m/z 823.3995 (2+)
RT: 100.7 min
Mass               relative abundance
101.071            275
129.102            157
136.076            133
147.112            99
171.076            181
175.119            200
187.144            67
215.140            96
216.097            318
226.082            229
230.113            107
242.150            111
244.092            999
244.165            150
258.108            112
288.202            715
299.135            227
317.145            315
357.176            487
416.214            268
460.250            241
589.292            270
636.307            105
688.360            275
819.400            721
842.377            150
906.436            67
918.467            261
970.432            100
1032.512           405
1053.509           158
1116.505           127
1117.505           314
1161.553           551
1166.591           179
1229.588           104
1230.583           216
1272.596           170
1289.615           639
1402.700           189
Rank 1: NEIQENVMVEGDLR
Confidence: very high
Mods: none; Elemental formula: C67H112N20O26S; Theoretical neutral mass: 1644.7777 Da; Precursor mass error: +4.1 ppm; Matched intensity: 70%; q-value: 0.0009; Precursor neutral mass: 1644.784 Da; Order not fixed by the main ion series: N1-E2, G11-D12
Annotation: 101.071 -> imm. Q, 175.119 -> y1, 216.097 -> a2, 226.082 -> b2-H2O, 230.113 -> int(QE-CO), 242.150 -> int(IQ), 244.092 -> b2, 258.108 -> int(QE), 288.202 -> y2, 357.176 -> b3, 460.250 -> y4, 589.292 -> y5, 636.307 -> y11-H2O 2+, 688.360 -> y6, 819.400 -> y7, 918.467 -> y8, 1032.512 -> y9, 1161.553 -> y10, 1272.596 -> y11-NH3, 1289.615 -> y11, 1402.700 -> y12

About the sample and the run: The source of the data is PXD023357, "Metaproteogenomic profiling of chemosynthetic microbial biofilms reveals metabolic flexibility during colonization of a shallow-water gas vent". Proteins extracted in Laemmli buffer with DTT, sonication, 95 °C, then urea; SDS-PAGE in-gel tryptic digest; label-free nanoLC-MS/MS on C18 with Q Exactive HF, data-dependent top-20 HCD; X!Tandem search against metagenomes. Conditions of this sample: organism: microbial mat metagenome (Epsilon- and Gammaproteobacteria); material: filamentous microbial biofilm; setting: shallow-water marine gas vent, about 3 m depth; extract: total protein, Laemmli buffer and urea, in-gel trypsin digest; method: label-free nanoLC-MS/MS, C18, Q Exactive HF, data-dependent acquisition. Peptides were generated by digestion with trypsin.